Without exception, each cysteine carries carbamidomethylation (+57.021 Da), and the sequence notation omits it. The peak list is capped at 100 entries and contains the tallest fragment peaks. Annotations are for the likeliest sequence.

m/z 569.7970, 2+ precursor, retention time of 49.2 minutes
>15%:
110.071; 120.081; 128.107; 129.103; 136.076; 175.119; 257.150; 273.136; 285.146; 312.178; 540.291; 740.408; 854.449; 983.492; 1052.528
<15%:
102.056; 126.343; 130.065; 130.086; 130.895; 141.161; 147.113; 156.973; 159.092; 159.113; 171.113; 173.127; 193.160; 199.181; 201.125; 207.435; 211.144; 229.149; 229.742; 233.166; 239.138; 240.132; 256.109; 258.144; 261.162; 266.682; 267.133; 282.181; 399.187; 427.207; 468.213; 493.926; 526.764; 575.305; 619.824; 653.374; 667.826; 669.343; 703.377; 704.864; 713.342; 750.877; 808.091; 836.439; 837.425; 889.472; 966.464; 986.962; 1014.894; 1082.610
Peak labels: {"y1 +R": 175.119, "y2 +H": 312.178, "y3 +D": 427.207, "y4 +L": 540.291, "y5 +L": 653.374, "y6 +S": 740.408, "y7 +N": 854.449, "y8 +E": 983.492, "b2 +[Acetyl]-LE": 285.146, "b3 +N": 399.187, "y7-H2O": 836.439, "y7-NH3": 837.425, "y8-NH3": 966.464, "b2-H2O": 267.133, "b4-H2O": 468.213, "a1": 128.107, "a2": 257.150, "internal-SL-CO": 173.127, "internal-SL": 201.125, "E immonium": 102.056, "H immonium": 110.071}
Peptide: [Acetyl]-LENSLLDHR (confident)
Mods: acetylation on the N-terminus; Formula: C48H79N15O17; Error: +1.4 ppm; Cleavages seen: 8 of 8; Measured neutral mass: 1137.579 Da

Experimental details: Sample species: Homo sapiens. The enzyme used for digestion was trypsin. The experiment used HCD for fragmentation.